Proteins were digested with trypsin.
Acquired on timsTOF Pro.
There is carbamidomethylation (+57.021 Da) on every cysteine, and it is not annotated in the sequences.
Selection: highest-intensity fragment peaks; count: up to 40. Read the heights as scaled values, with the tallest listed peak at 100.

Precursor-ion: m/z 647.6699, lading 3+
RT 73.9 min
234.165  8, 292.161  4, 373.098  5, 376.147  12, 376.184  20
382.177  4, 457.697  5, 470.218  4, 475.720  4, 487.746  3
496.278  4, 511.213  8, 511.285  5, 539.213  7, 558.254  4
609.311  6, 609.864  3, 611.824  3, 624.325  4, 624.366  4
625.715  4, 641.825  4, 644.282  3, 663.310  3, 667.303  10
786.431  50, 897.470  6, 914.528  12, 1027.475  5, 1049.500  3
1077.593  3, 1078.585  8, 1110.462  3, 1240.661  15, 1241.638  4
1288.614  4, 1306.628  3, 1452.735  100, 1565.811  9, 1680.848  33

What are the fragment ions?
376.147 internal PDY, 376.184 b3, 496.278 internal PGEVI, 539.213 internal PDYY, 611.824 y11-H2O 2+, 667.303 internal PDYYK, 786.431 y8, 897.470 y16 2+, 914.528 y9, 1027.475 b8, 1077.593 y10, 1240.661 y11, 1452.735 y13, 1565.811 y14, 1680.848 y15

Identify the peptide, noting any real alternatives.
FLDLPDYYKPGEVISGK (confident, 99%)